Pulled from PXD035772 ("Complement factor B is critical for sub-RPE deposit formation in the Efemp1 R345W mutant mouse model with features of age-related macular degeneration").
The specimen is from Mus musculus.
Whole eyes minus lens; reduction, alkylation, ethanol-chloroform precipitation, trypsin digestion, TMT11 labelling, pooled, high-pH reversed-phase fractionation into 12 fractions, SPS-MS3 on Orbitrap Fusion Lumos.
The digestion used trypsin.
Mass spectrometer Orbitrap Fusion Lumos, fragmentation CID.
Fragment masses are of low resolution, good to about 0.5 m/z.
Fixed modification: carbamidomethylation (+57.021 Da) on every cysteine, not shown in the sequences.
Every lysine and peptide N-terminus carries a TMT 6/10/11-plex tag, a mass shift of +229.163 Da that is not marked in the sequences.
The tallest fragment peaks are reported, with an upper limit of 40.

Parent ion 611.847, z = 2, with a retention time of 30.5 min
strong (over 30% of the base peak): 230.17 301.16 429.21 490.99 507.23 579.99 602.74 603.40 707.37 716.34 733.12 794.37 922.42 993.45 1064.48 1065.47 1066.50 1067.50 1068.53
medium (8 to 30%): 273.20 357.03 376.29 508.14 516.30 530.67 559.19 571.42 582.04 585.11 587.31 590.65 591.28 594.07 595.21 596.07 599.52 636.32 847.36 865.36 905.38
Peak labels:
273.20  a1
301.16  b1
376.29  y1
429.21  b2
507.23  y2
508.14  y2 iso1
516.30  b3
587.31  b4
602.74  precursor-H2O²⁺
636.32  y3
707.37  y4
716.34  b5
794.37  y5
847.36  b6
905.38  y6-NH3
922.42  y6
First choice: AQSAEMK, 99%
PTMs: only the fixed ones; Chemical formula: C46[13C]8H93N11[15N]2O16S; Calculated mass: 1221.6793 Da; Matched intensity: 38%; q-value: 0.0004; Protein: Nonsense-mediated mRNA decay factor SMG9 (Smg9, Q9DB90); Location: 240-246; Precursor neutral mass: 1221.679 Da; Residues whose order the peaks leave open: none